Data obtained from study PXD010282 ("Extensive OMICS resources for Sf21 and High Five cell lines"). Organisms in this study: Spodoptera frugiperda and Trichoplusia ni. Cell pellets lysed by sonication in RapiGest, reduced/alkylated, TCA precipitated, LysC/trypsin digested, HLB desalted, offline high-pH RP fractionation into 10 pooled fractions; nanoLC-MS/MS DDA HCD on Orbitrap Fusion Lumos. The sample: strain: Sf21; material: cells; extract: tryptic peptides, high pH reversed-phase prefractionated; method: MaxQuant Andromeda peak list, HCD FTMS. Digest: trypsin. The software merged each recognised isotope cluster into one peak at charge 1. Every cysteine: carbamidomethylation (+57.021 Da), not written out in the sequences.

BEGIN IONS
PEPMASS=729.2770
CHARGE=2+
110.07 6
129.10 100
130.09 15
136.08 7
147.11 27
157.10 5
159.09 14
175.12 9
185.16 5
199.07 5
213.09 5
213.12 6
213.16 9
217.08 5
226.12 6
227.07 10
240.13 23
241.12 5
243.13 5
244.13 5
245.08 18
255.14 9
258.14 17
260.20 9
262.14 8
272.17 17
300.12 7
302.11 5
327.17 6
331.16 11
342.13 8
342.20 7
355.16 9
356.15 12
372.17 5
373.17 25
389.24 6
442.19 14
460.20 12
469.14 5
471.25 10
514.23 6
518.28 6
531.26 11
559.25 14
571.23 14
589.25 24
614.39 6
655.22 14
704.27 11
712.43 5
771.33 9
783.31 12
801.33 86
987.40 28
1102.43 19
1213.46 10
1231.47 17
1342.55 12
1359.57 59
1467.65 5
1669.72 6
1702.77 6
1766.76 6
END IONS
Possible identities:
* KEDWPDEES[Phospho]DK [98%]
PTMs: phosphorylation on S9; Formula: C58H85N14O28P; Calculated monoisotopic mass: 1456.5395 Da; Bond coverage: 6 of 10; Order not fixed by the main ion series: K1-E2, P5-D6, E7-S9
Annotated peaks: 147.11 y1 | 262.14 y2 | 258.14 b2 | 373.17 b3 | 559.25 b4 | 771.33 b6 | 129.10 y1-H2O | 130.09 y1-NH3 | 244.13 y2-H2O | 331.16 y3-H3PO4 | 460.20 y4-H3PO4 | 589.25 y5-H3PO4 | 704.27 y6-H3PO4 | 801.33 y7-H3PO4 | 987.40 y8-H3PO4 | 1102.43 y9-H3PO4 | 1231.47 y10-H3PO4 | 240.13 b2-H2O | 241.12 b2-NH3 | 355.16 b3-H2O | 356.15 b3-NH3 | 1213.46 b10-H3PO4 | 531.26 a4 | 213.09 PD internal | 217.08 ED-CO internal | 227.07 ED-H2O internal | 245.08 ED internal | 302.11 DW internal | 342.13 PDE internal | 159.09 imm. W